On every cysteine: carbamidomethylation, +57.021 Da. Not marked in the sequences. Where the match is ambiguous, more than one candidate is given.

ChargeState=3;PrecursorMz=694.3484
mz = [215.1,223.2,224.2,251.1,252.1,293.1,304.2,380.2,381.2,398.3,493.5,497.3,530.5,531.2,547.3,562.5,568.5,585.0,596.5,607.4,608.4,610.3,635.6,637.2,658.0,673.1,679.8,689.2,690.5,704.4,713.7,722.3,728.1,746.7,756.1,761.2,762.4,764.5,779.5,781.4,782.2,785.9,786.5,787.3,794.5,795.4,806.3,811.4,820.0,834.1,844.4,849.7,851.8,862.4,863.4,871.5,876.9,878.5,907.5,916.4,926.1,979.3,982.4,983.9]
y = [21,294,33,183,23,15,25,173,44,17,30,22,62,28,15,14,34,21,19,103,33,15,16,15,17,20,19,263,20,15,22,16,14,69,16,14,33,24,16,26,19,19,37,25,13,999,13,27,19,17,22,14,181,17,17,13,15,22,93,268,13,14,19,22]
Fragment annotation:
y4	607.4
y7 +VGN[+0.9840]	878.5
y12++	689.2
y13++ +D	746.7
y14++ +P	795.4
y15++ +L	851.8
y16++ +E	916.4
b2 +SY	251.1
b3 +E	380.2
a2	223.2
b3 iso1	381.2
y4 iso1	608.4
First choice: SYELPDGQVITVGN[+0.9840]ERFR, firm, 98%
Modified residues: deamidation on N14
Chemical formula: C91H141N25O31
Calculated monoisotopic mass: 2080.0225 Da
Precursor mass error: +0.4 ppm
Intensity explained: 70%
Neutral mass: 2080.023 Da

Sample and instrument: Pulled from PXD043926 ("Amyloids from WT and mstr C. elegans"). The material is from Caenorhabditis elegans. Proteins were subjected to digestion with trypsin. Instrument and fragmentation method: Orbitrap Fusion Lumos, HCD. Fragment m/z values are accurate only to about 0.5.